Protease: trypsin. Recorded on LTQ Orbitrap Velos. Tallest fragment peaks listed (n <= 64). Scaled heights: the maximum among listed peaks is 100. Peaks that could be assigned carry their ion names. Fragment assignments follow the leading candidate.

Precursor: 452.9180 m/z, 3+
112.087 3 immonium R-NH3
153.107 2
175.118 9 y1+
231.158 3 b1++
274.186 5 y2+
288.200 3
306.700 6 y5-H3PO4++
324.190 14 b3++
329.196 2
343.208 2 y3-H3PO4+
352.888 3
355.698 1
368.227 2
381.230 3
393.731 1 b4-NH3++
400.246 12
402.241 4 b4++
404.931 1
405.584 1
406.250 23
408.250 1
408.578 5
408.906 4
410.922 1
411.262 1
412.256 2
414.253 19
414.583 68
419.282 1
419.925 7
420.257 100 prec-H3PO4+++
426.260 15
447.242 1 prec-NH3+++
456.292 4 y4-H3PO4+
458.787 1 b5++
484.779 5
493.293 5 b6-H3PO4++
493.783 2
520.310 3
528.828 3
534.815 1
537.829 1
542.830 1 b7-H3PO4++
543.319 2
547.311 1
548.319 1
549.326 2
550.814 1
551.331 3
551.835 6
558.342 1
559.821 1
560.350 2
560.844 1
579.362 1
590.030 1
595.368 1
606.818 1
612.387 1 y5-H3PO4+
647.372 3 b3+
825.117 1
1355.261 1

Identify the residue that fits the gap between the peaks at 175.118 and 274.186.
The match is valine (V): gap 99.068, residue mass 99.068.

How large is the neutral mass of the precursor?
1355.732 Da, which is the difference m/z − 1.00728 multiplied by 3.

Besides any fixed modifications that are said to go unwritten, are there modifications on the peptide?
Yes, it bears an iTRAQ 8-plex tag on the N-terminus and phosphorylation on S6.

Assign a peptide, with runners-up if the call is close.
{"(itraq8)-RADRLS(ph)VR": 0.99}

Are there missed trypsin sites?
It contains 2, located after R1 and R4.

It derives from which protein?
GH16 domain-containing protein (PTTT1_LOCUS50742, A0A8J9SX03), residues 47 to 54.